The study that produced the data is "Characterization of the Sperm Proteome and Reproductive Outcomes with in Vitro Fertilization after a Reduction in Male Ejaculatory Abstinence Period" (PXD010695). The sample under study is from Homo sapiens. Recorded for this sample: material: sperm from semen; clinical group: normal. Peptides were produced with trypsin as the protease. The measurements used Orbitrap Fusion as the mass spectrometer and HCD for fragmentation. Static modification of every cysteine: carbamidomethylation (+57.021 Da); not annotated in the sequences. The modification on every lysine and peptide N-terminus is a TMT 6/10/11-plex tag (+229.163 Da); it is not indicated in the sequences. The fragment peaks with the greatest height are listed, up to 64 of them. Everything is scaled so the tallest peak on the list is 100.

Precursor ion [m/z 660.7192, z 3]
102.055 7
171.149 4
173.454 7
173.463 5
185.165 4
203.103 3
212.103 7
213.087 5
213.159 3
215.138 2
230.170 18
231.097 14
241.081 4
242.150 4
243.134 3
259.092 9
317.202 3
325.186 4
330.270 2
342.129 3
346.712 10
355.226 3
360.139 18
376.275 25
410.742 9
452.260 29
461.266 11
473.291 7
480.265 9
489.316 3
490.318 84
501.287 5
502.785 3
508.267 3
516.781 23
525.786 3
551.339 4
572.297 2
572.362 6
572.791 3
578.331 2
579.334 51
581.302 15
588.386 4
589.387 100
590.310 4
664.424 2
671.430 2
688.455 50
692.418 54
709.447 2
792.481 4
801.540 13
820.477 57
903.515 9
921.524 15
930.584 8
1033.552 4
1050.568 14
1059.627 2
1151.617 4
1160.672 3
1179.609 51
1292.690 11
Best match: SYVLQTEELVVNK
Certainty: confident, 99%
Not ruled out: none close
Molecular formula: C84[13C]8H152N18[15N]2O27; Precursor mass error: +0.6 ppm; Matched intensity: 80%; Cleavages seen: 12 of 12; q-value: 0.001; Specificity: one end was not made by the enzyme
Matched peaks: imm. E = 102.055; internal VL-CO = 185.165; internal TE-CO = 203.103; internal TE-H2O = 213.087; internal VL = 213.159; internal EL-CO = 215.138; tag ion = 230.170; internal TE = 231.097; internal EE-H2O = 241.081; internal LQ = 242.150; internal EL = 243.134; internal EE = 259.092; b1 = 317.202; internal TEE-H2O = 342.129; internal TEE = 360.139; y1 = 376.275; y2-NH3 = 473.291; b2 = 480.265; y2 = 490.318; a3 = 551.339; y3-NH3 = 572.362; b3 = 579.334; y3 = 589.387; a4 = 664.424; y4-NH3 = 671.430; y4 = 688.455; b4 = 692.418; a5 = 792.481; y5 = 801.540; b5 = 820.477; b6-H2O = 903.515; b6 = 921.524; y6 = 930.584; b7 = 1050.568; y7 = 1059.627; a8 = 1151.617; y8 = 1160.672; b8 = 1179.609; b9 = 1292.690